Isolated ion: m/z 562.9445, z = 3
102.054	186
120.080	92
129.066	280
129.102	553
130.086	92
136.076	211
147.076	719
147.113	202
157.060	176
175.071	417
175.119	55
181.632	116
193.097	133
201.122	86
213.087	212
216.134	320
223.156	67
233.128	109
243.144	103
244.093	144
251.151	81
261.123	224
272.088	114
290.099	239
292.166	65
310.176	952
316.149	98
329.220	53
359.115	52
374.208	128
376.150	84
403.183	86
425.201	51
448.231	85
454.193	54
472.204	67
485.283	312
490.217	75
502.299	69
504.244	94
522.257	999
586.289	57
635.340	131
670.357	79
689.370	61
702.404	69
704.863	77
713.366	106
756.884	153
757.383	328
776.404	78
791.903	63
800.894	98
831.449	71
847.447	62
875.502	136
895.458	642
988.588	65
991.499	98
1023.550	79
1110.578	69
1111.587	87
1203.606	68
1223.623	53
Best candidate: SSSSDLSKPYIPDYK
Estimated probability: 0.99
Chemical formula: C75H115N17O27 | Theoretical neutral mass: 1685.8148 Da | Intensity explained: 72% | Residues whose order the peaks leave open: S4-L6, P9-Y10
Fragment matches:
129.102  y1-18
130.086  y1-17
136.076  imm. Y
147.076  a2
147.113  y1
157.060  b2-18
175.071  b2
201.122  int LS
213.087  int PD
216.134  int SK
233.128  int PY-28
244.093  b3-18
261.123  int PY
272.088  int SSD-18
290.099  int SSD
292.166  y2-18
310.176  y2
316.149  int SDL
329.220  int LSK
374.208  int PYI
376.150  int PDY
403.183  int SSDL
425.201  y3
448.231  y7^2
502.299  int KPYI
504.244  y4-18
522.257  y4
586.289  int PYIPD
635.340  y5
713.366  y12^2
756.884  y13^2
895.458  y7
1023.550  y8
1110.578  y9
1111.587  y9 M+1

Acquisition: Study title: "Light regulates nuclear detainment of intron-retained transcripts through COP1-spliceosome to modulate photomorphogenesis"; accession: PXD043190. Species sampled: Arabidopsis thaliana. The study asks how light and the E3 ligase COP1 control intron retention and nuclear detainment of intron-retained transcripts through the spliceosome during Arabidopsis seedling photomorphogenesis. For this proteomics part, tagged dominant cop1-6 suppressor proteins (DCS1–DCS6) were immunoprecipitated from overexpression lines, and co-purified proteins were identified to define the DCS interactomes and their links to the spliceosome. Sample conditions: genotype: DCS2 overexpression (YFP tag); treatment: immunoprecipitation bait DCS2 (YFP tag). Peptides were generated by digestion with trypsin. Which instrument and fragmentation? Orbitrap Fusion and HCD.